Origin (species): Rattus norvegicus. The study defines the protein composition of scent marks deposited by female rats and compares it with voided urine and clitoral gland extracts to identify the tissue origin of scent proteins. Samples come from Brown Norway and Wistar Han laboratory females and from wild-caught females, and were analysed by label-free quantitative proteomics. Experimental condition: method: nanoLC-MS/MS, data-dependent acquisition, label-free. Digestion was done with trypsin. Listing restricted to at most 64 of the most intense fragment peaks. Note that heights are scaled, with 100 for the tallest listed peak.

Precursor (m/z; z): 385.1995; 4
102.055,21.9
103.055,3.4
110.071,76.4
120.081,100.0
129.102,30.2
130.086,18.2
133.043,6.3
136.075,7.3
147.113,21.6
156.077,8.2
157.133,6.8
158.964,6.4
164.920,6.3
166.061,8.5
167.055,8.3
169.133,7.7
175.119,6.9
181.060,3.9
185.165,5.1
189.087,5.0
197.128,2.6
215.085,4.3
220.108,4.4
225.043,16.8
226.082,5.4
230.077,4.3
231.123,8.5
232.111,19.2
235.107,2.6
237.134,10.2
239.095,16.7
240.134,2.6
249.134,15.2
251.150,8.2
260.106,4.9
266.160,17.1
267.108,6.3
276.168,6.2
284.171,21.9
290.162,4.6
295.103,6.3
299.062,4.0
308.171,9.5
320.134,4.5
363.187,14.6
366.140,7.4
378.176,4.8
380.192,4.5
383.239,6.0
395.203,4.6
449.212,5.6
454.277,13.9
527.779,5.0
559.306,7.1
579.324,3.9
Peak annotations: 102.06 (immonium E), 110.07 (immonium H), 120.08 (immonium F), 129.10 (y1-H2O), 130.09 (y1-NH3), 147.11 (y1), 230.08 (int. ND), 237.13 (int. VH), 249.13 (b2-NH3), 266.16 (b2), 267.11 (int. HE), 284.17 (y2), 308.17 (int. AVH), 378.18 (b3-NH3), 383.24 (y3), 395.20 (b3), 449.21 (b4-NH3), 454.28 (y4), 579.32 (b5)
Proposed peptide: KHEALENDFAVHK (confidence 0.99)
Modified residues: none
Share of listed intensity explained: 61%
Bond coverage: 7 of 12
Neutral mass: 1536.769 Da
Residues whose order the peaks leave open: K1-H2, A4-L5, E6-F9